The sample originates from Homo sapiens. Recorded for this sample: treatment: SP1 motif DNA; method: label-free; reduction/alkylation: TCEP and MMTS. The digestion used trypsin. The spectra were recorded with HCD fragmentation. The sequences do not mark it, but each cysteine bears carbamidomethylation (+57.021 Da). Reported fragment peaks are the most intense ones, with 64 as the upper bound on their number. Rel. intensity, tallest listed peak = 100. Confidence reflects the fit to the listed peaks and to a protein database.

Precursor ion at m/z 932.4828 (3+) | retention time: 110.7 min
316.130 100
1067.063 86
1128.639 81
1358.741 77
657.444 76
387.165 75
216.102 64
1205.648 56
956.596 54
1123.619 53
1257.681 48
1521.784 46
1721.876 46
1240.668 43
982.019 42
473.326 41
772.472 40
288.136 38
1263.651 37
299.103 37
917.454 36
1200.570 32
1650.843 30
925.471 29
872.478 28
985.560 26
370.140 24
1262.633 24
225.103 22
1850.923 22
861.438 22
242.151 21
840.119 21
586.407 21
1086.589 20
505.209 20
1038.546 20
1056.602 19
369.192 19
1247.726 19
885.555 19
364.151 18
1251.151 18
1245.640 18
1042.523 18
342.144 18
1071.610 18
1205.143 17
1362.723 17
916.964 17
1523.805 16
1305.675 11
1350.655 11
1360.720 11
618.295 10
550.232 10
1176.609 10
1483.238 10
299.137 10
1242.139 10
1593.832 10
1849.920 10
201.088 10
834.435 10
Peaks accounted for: 201.088 int. EA | 242.151 int. LQ | 288.136 a2 | 316.130 b2 | 364.151 int. EAY | 387.165 b3 | 473.326 y4 | 550.232 b4 | 586.407 y5 | 657.444 y6 | 772.472 y7 | 861.438 y16^2 | 885.555 y8 | 916.964 y17-NH3^2 | 925.471 y17^2 | 956.596 y9 | 982.019 y18^2 | 1038.546 y19^2 | 1067.063 y20^2 | 1071.610 y10 | 1123.619 y21^2 | 1128.639 y11 | 1205.143 y22^2 | 1240.668 y23^2 | 1257.681 y12 | 1358.741 y13 | 1521.784 y14 | 1650.843 y15 | 1721.876 y16 | 1849.920 y17
Likeliest peptide: WEAYLGLLQAEYTEGDALDALGLKR
Conf.: confident
Other possibilities: none in contention
Formula: C127H195N31O40
Mass error: +3.1 ppm
Explained intensity: 62%
Organism: Homo sapiens
Stretches of unproven order: W1-E2, G22-R25